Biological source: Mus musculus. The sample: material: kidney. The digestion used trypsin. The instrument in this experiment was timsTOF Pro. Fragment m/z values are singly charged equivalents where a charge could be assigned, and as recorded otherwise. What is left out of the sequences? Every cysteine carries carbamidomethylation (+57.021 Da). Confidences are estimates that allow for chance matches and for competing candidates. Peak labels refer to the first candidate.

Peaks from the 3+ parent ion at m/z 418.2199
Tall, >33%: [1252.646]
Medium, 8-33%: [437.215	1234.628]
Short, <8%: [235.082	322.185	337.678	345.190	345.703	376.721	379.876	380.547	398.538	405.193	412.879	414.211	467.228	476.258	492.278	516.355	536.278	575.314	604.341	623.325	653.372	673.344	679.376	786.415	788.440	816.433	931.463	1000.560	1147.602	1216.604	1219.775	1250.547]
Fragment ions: 322.185 -> y2, 437.215 -> y3, 536.278 -> y4, 673.344 -> y5, 786.415 -> y6, 1000.560 -> y7, 379.876 -> y8^3, 467.228 -> b3, 816.433 -> b6, 931.463 -> b7, 492.278 -> y7-17^2, 235.082 -> b2-18, 788.440 -> a6, 1252.646 -> p
Interpretation: DHK(+86.04)LHVDFR
Estimated probability: 0.90
PTMs: hydroxyisobutyrylation on K3
Chemical formula: C56H85N17O16
Monoisotopic mass: 1251.6360 Da
Precursor mass error: +1.5 ppm
Bonds covered: 7 of 8
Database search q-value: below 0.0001
Protein: Small ribosomal subunit protein mS40 (Mrps18b, Q99N84)
Protein positions: 108-116
Organism: Mus musculus